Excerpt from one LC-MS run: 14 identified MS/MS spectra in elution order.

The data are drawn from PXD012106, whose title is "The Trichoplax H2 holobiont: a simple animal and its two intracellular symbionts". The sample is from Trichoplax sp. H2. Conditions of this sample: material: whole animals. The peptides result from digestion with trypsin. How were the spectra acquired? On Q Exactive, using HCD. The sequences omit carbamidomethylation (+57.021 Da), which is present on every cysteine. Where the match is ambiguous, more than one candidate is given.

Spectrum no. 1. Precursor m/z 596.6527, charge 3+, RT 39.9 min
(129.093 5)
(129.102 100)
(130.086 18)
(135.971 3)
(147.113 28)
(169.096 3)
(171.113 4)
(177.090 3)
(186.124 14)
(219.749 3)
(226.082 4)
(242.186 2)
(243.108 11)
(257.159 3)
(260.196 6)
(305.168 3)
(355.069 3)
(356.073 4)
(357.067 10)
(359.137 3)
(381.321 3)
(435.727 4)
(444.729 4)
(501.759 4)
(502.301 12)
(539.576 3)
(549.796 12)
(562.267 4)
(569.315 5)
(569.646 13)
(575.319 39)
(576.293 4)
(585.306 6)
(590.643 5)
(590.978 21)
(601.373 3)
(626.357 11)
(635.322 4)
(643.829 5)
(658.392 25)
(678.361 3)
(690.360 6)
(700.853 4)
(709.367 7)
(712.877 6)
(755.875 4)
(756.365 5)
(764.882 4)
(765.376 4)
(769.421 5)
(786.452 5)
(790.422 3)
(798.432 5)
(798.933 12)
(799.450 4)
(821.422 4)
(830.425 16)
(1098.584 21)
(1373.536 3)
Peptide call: KGATM(+15.99)GKPTNQGVNQLK
Reliability: near certain
Bond coverage: 13 of 16; Residues whose order the peaks leave open: T4-G6, P8-T9
Fragment annotation: y1-H2O = 129.102, y1-NH3 = 130.086, y1 = 147.113, b2-NH3 = 169.096, b2 = 186.124, y2-H2O = 242.186, internal NQ = 243.108, b3 = 257.159, y2 = 260.196, b9-H2O²⁺ = 435.727, b9²⁺ = 444.729, b10²⁺ = 501.759, y4 = 502.301, y10²⁺ = 549.796, b6 = 562.267, precursor-CH4SO³⁺ = 575.319, precursor-H2O³⁺ = 590.643, precursor-NH3³⁺ = 590.978, y5 = 601.373, b7-CH4SO = 626.357, b13-NH3²⁺ = 635.322, b13²⁺ = 643.829, y6 = 658.392, b7 = 690.360, b14²⁺ = 700.853, b15-H2O²⁺ = 755.875, b15-NH3²⁺ = 756.365, b15²⁺ = 764.882, y7-NH3 = 769.421, y7 = 786.452, y16-CH4SO²⁺ = 798.432, b16²⁺ = 821.422, y16²⁺ = 830.425, y10 = 1098.584

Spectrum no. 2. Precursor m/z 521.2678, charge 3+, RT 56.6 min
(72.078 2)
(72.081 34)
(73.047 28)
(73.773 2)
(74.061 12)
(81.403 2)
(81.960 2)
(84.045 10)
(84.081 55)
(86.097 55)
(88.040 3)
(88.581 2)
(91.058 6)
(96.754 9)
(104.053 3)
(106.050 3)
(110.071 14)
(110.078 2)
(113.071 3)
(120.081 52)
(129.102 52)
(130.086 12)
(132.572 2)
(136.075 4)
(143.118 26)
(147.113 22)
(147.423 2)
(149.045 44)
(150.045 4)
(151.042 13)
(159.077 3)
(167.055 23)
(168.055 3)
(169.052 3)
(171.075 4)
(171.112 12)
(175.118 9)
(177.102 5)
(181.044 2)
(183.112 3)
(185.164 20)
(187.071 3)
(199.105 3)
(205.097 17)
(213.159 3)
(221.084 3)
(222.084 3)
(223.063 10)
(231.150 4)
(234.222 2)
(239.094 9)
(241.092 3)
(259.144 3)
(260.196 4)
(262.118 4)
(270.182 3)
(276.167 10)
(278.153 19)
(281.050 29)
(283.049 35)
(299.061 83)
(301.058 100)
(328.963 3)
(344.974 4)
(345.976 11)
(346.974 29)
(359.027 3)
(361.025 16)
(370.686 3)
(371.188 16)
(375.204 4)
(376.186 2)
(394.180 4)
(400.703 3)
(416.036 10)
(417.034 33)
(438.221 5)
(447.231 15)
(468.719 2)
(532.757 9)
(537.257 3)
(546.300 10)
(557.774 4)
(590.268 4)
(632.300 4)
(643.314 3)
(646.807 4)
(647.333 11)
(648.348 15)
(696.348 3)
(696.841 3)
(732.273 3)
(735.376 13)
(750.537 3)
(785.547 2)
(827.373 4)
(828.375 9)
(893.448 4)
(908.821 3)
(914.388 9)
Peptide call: GLVLDHGSRHPDMK
Reliability: very likely
Bond coverage: 6 of 13; Residues whose order the peaks leave open: G1-L2, H6-D12
Fragment annotation: imm. V = 72.081, y1²⁺ = 74.061, imm. K-NH3 = 84.081, imm. L/I = 86.097, imm. D = 88.040, imm. M = 104.053, imm. H = 110.071, y1-H2O = 129.102, y1-NH3 = 130.086, a2 = 143.118, y1 = 147.113, b2 = 171.112, b3 = 270.182, y2 = 278.153, y9²⁺ = 532.757, y10²⁺ = 590.268, y11²⁺ = 646.807, y12²⁺ = 696.348

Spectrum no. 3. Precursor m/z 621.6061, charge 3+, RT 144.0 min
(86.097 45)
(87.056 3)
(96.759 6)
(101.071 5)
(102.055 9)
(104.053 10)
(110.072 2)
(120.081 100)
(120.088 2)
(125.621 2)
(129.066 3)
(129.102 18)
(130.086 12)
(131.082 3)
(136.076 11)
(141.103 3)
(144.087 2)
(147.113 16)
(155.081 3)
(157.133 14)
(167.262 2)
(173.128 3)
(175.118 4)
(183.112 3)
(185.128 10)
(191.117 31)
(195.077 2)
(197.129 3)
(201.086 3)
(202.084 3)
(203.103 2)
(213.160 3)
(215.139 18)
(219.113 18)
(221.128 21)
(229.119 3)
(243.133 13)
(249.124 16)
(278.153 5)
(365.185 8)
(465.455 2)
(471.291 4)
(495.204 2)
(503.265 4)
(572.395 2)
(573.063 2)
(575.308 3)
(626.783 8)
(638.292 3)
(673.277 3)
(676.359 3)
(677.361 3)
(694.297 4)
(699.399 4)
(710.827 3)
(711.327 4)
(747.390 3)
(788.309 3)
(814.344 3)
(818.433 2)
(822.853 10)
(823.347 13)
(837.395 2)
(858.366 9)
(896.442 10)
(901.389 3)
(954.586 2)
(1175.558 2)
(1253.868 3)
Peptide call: FAEQAERYDDMAASMK
Reliability: very likely
Bond coverage: 7 of 15; Residues whose order the peaks leave open: E3-Q4, A5-D10, M11-A13
Fragment annotation: imm. Q = 101.071, imm. E = 102.055, imm. M = 104.053, imm. F = 120.081, y1-H2O = 129.102, y1-NH3 = 130.086, imm. Y = 136.076, y1 = 147.113, a2 = 191.117, internal AE = 201.086, b2 = 219.113, y2 = 278.153, y3 = 365.185, y6 = 638.292, y12²⁺ = 694.297, y14-NH3²⁺ = 814.344, y14²⁺ = 822.853, y15²⁺ = 858.366

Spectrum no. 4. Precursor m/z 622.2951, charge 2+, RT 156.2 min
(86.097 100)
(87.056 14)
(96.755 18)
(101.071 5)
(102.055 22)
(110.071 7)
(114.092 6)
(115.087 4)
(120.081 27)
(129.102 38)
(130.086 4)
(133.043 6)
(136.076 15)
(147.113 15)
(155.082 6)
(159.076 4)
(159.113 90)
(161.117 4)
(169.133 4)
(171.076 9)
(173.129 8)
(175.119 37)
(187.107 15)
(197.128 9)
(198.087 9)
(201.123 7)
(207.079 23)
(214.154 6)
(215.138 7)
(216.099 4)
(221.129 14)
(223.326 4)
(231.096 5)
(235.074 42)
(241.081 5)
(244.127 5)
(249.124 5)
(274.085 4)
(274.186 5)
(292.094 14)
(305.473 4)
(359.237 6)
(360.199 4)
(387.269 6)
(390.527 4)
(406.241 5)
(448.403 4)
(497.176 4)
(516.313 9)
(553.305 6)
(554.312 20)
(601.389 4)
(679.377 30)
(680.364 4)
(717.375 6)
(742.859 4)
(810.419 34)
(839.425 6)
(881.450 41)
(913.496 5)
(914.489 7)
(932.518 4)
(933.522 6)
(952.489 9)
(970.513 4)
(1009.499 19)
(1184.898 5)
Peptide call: M(+15.99)SGAAMYELVR
Reliability: near certain
Bond coverage: 9 of 10; Residues whose order the peaks leave open: M1-S2
Fragment annotation: imm. L/I = 86.097, imm. E = 102.055, imm. Y = 136.076, b2-CH4SO = 171.076, y1 = 175.119, internal SGA-H2O = 198.087, a2 = 207.079, internal SGA = 216.099, b2 = 235.074, b3-H2O = 274.085, y2 = 274.186, b3 = 292.094, y3 = 387.269, y4 = 516.313, y5 = 679.377, y6 = 810.419, y7 = 881.450, y8 = 952.489, y9 = 1009.499

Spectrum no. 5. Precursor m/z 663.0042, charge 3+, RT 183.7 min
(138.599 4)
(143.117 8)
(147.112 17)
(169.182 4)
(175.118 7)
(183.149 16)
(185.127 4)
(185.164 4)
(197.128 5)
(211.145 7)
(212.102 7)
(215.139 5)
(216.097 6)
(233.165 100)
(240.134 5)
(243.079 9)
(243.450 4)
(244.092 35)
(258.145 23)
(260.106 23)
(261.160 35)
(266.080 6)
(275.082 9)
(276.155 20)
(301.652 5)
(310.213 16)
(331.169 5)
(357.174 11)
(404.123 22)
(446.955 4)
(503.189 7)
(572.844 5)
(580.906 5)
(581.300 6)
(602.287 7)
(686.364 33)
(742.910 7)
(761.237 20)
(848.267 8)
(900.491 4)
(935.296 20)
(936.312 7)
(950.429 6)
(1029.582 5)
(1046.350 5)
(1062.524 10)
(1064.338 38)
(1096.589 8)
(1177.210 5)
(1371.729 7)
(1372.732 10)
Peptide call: VCNEIPIVLCGNKVDEK
Reliability: very likely
Bond coverage: 7 of 16; Residues whose order the peaks leave open: V1-C2, N3-E4, P6-I7, L9-D15
Fragment annotation: y1 = 147.112, y2-H2O = 258.145, b2 = 260.106, y2 = 276.155, internal PIV = 310.213, internal NEI = 357.174, internal CNE = 404.123, b4 = 503.189, y10²⁺ = 581.300, y12²⁺ = 686.364, y13²⁺ = 742.910, y9 = 1062.524, y12 = 1371.729, y12 iso1 = 1372.732

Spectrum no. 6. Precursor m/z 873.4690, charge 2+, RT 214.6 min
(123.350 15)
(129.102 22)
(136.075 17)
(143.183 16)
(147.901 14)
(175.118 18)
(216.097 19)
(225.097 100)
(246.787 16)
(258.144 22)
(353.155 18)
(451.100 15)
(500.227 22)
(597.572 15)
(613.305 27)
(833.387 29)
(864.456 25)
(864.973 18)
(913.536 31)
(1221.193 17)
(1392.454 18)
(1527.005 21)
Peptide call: HSQFIGYPISLQVEK
Reliability: very likely
Bond coverage: 5 of 14; Residues whose order the peaks leave open: H1-S2, G6-Y7, P8-K15
Fragment annotation: y1-H2O = 129.102, imm. Y = 136.075, internal SQ = 216.097, b2 = 225.097, y2-H2O = 258.144, b3 = 353.155, b4 = 500.227, b5 = 613.305, b7 = 833.387, precursor-H2O²⁺ = 864.456, y8 = 913.536

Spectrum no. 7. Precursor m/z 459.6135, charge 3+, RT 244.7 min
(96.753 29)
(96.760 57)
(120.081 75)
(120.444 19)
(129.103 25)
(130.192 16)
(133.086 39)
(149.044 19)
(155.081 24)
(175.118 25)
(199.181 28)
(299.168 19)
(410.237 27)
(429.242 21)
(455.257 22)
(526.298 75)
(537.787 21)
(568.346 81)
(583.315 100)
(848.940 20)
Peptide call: IGVNAILLGPPGAGK
Reliability: very likely
Bond coverage: 5 of 14; Residues whose order the peaks leave open: I1-A5, P11-K15
Fragment annotation: y1-H2O = 129.103, internal GP = 155.081, internal NAI = 299.168, y5 = 429.242, b5 = 455.257, y6 = 526.298, b6 = 568.346, y7 = 583.315

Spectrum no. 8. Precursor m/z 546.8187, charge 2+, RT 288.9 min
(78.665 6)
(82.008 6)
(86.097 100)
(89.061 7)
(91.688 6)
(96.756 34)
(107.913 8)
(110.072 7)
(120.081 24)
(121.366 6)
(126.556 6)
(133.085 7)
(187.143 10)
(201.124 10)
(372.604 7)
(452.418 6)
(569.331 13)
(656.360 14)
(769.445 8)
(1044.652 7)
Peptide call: (-17.03)-QIVISPPDIK
Reliability: very likely
Bond coverage: 3 of 9; Residues whose order the peaks leave open: Q1-V3, P6-K10
Fragment annotation: imm. L/I = 86.097, internal IS = 201.124, y5 = 569.331, y6 = 656.360, y7 = 769.445

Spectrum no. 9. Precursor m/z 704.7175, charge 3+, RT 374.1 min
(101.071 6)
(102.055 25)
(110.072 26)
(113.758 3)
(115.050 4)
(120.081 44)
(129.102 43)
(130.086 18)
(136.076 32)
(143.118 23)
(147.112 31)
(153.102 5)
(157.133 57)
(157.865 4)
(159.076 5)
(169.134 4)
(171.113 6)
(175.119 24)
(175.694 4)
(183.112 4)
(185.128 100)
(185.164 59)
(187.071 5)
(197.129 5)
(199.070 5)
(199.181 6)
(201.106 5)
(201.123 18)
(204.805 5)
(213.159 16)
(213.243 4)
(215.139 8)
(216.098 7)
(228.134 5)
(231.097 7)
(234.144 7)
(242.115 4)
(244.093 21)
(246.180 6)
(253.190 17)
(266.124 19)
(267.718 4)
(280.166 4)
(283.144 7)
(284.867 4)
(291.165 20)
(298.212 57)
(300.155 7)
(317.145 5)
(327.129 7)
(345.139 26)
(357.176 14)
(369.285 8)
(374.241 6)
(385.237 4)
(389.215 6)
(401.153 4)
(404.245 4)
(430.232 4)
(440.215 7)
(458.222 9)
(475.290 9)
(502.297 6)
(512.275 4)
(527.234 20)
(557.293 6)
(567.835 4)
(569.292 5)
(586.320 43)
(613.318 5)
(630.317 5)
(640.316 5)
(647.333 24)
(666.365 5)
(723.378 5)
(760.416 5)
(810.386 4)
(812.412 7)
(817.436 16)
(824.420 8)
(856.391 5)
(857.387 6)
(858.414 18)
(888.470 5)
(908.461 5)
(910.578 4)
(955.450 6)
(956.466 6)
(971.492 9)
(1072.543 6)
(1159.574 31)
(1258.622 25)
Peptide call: LALVTGGEIVSTFTHPDQVK
Reliability: near certain
Bond coverage: 11 of 19; Residues whose order the peaks leave open: L1-A2, V4-V10, P16-D17
Fragment annotation: imm. Q = 101.071, imm. E = 102.055, imm. H = 110.072, imm. F = 120.081, y1-H2O = 129.102, y1-NH3 = 130.086, y1 = 147.112, a2 = 157.133, b2 = 185.128, internal TGG = 216.098, internal GGE = 244.093, y2 = 246.180, b3 = 298.212, internal GEI = 300.155, internal TGGE = 345.139, internal GGEI = 357.176, y3 = 374.241, internal PDQV = 440.215, y5-NH3 = 569.292, y5 = 586.320, y6 = 723.378, y7 = 824.420, y8 = 971.492, y9 = 1072.543, y10 = 1159.574

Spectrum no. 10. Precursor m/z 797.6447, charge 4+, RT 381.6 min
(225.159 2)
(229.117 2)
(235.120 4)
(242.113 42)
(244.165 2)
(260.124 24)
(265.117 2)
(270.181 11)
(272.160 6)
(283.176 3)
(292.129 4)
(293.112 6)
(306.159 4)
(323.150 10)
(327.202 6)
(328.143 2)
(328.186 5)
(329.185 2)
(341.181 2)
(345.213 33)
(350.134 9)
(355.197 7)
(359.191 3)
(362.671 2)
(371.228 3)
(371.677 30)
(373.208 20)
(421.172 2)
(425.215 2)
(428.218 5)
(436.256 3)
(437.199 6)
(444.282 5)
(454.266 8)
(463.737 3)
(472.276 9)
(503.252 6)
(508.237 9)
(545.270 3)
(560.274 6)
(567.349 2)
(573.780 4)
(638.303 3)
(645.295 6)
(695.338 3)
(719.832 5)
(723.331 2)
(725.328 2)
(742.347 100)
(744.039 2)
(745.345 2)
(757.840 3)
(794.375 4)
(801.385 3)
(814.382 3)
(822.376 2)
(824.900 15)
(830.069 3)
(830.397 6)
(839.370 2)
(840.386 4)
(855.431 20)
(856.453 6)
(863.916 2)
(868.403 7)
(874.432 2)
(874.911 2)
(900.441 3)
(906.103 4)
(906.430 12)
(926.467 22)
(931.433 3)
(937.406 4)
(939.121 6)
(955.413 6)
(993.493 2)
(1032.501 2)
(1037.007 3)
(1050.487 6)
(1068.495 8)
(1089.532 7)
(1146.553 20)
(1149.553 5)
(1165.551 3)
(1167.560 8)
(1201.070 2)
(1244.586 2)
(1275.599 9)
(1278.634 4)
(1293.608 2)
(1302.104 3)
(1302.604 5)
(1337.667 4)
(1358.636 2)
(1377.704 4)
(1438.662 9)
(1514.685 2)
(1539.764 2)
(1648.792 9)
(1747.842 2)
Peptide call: TTGIVLDSGDGVSHTVPIYEGYALPHAMMR
Reliability: near certain
Bond coverage: 21 of 29; Residues whose order the peaks leave open: T1-G3, G9-V12, H14-T15, P17-I18, M29-R30
Fragment annotation: internal LD = 229.117, internal PH = 235.120, b3-H2O = 242.113, b3 = 260.124, internal YE-CO = 265.117, internal GIV = 270.181, internal TGI = 272.160, internal GYA = 292.129, internal YE = 293.112, y2 = 306.159, y5²⁺ = 323.150, internal VLD = 328.186, a4 = 345.213, internal YEG = 350.134, b4-H2O = 355.197, internal TGIV = 371.228, y6²⁺ = 371.677, b4 = 373.208, internal EGYA = 421.172, internal VSHT = 425.215, y7²⁺ = 428.218, y3 = 437.199, a5 = 444.282, b5-H2O = 454.266, y8²⁺ = 463.737, b5 = 472.276, internal PIYE = 503.252, y4 = 508.237, y9²⁺ = 545.270, internal PIYEG = 560.274, b6-H2O = 567.349, y10²⁺ = 573.780, y11²⁺ = 638.303, y5 = 645.295, y12²⁺ = 719.832, internal PIYEGY = 723.331, y6-NH3 = 725.328, y6 = 742.347, y14²⁺ = 824.900, y23³⁺ = 830.069, y23³⁺ iso1 = 830.397, y7 = 855.431, y24³⁺ = 868.403, y15²⁺ = 874.432, y25³⁺ = 906.103, y25³⁺ iso1 = 906.430, y8 = 926.467, y26³⁺ = 939.121, y17²⁺ = 993.493, y18²⁺ = 1037.007, y9 = 1089.532, y10 = 1146.553, y22²⁺ = 1201.070, y23²⁺ = 1244.586, y11 = 1275.599, y24²⁺ = 1302.104, y24²⁺ iso1 = 1302.604, y25²⁺ = 1358.636, y12 = 1438.662, b16 = 1539.764, y14 = 1648.792, y15 = 1747.842

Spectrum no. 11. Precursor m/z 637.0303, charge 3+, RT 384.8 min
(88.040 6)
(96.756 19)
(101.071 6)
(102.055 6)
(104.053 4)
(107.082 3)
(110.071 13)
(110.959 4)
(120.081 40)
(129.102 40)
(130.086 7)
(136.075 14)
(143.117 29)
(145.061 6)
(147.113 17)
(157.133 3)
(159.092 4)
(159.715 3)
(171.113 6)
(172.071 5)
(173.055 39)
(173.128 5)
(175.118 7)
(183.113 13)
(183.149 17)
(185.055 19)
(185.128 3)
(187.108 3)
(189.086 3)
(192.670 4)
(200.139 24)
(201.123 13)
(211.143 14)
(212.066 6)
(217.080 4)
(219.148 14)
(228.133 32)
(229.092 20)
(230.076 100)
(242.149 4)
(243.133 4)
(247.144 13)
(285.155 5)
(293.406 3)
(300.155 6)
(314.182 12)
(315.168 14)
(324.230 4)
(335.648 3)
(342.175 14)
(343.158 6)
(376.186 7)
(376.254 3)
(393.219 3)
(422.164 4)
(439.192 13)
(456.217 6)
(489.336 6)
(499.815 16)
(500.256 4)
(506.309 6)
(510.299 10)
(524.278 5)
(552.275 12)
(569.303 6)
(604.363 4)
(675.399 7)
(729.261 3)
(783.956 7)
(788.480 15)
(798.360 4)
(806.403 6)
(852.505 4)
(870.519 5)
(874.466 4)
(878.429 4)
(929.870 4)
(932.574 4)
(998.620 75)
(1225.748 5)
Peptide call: DGGLGGNLNIPLLADITKK
Reliability: near certain
Bond coverage: 12 of 18; Residues whose order the peaks leave open: D1-G2, G5-L8, P11-L12, T17-K18
Fragment annotation: a1 = 88.040, y1-H2O = 129.102, y1-NH3 = 130.086, a2 = 145.061, y1 = 147.113, b2 = 173.055, b3-H2O = 212.066, internal GGL = 228.133, internal GGN = 229.092, b3 = 230.076, internal GNL = 285.155, internal LAD = 300.155, internal NLN = 342.175, b4 = 343.158, y3 = 376.254, b6-H2O = 439.192, y4 = 489.336, y9²⁺ = 499.815, y5 = 604.363, y6 = 675.399, y15²⁺ = 783.956, y7 = 788.480, b9 = 798.360, y9 = 998.620, y11 = 1225.748

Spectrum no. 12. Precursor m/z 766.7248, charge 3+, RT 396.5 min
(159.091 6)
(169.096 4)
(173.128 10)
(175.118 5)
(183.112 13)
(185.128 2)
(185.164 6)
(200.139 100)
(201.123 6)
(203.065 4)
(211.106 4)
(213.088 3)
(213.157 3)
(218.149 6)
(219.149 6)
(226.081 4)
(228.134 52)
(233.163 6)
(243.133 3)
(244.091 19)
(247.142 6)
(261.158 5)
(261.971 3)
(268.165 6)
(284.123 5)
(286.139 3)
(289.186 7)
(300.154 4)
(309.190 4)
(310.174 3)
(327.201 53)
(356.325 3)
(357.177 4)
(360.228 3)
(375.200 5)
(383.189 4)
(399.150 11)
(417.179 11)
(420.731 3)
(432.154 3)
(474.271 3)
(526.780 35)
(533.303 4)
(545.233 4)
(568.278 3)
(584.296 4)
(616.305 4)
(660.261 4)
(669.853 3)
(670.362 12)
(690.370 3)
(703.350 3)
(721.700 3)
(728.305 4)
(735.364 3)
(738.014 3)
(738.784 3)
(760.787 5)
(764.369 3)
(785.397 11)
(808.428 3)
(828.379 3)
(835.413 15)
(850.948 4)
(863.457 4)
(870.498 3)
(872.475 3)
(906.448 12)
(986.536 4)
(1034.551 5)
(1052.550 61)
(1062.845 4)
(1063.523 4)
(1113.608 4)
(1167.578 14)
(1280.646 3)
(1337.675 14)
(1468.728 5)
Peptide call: NLVFLNEMGLDPGIDHMLAAK
Reliability: near certain
Bond coverage: 13 of 20; Residues whose order the peaks leave open: N1-L2, L5-E7, P12-I14, M17-L18, A20-K21
Fragment annotation: internal LA = 185.128, internal LV-CO = 185.164, a2 = 200.139, y2-NH3 = 201.123, b2-NH3 = 211.106, internal DP = 213.088, internal LV = 213.157, y2 = 218.149, internal VF-CO = 219.149, internal NE-H2O = 226.081, b2 = 228.134, internal FL-CO = 233.163, internal NE = 244.091, internal VF = 247.142, internal FL = 261.158, internal PGI = 268.165, internal GLD = 286.139, y3 = 289.186, b3-H2O = 309.190, b3-NH3 = 310.174, b3 = 327.201, internal LNE = 357.177, internal LVF = 360.228, internal FLN = 375.200, internal GLDP = 383.189, internal MGLD = 417.179, internal NEMG = 432.154, b4 = 474.271, y10²⁺ = 526.780, y5 = 533.303, y11²⁺ = 584.296, y6 = 670.362, y7 = 785.397, y10-H2O = 1034.551, y10 = 1052.550, y11 = 1167.578, y12 = 1280.646, y13 = 1337.675, y14 = 1468.728

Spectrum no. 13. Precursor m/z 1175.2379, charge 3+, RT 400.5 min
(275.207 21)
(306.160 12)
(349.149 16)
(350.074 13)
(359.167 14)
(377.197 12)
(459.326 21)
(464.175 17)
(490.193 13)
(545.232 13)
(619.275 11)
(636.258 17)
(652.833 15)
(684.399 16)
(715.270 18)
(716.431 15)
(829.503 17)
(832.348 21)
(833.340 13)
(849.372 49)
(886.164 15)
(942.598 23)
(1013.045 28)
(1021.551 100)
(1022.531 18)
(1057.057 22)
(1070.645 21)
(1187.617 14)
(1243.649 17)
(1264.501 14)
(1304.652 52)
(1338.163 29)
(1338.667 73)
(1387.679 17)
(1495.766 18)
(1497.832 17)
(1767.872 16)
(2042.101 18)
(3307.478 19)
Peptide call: YGQDATNVGDEGGFAPNFADGGEALQLLQEAIKK
Reliability: very likely
Bond coverage: 16 of 33; Residues whose order the peaks leave open: Y1-Q3, A5-T6, G9-E11, P16-D20, G21-L25, Q29-E30, A31-I32
Fragment annotation: y2 = 275.207, b3 = 349.149, internal PNF = 359.167, y4 = 459.326, b4 = 464.175, internal PNFAD = 545.232, b6 = 636.258, y6 = 716.431, y7 = 829.503, b8-NH3 = 832.348, b8 = 849.372, y8 = 942.598, y19-NH3²⁺ = 1013.045, y19²⁺ = 1021.551, y20²⁺ = 1057.057, y9 = 1070.645, y23²⁺ = 1187.617, y24-NH3²⁺ = 1243.649, b13 = 1264.501, y26²⁺ = 1338.163, y26²⁺ iso1 = 1338.667, y27²⁺ = 1387.679, y14 = 1497.832, y19 = 2042.101

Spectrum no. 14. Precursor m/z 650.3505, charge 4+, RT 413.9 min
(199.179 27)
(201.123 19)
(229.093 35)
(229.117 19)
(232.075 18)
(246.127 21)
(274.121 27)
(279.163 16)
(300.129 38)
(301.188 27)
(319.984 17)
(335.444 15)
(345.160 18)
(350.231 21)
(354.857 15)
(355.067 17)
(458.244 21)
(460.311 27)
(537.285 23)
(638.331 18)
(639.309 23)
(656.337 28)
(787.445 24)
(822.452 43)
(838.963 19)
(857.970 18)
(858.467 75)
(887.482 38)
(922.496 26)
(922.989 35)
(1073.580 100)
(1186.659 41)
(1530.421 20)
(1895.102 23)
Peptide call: NNAITAAVEAACLILSVDETIKGPK
Reliability: very likely
Bond coverage: 10 of 24; Residues whose order the peaks leave open: I4-A7, A11-I14, S16-V17, D18-K22, G23-K25
Fragment annotation: internal LS = 201.123, b2 = 229.093, internal VE = 229.117, internal AC = 232.075, internal CL-CO = 246.127, internal CL = 274.121, b3 = 300.129, y3 = 301.188, internal ACL = 345.160, internal ACLI = 458.244, b7-H2O = 638.331, b7-NH3 = 639.309, b7 = 656.337, y15²⁺ = 822.452, y16²⁺ = 857.970, y8 = 887.482, y17²⁺ = 922.496, y10 = 1073.580, y11 = 1186.659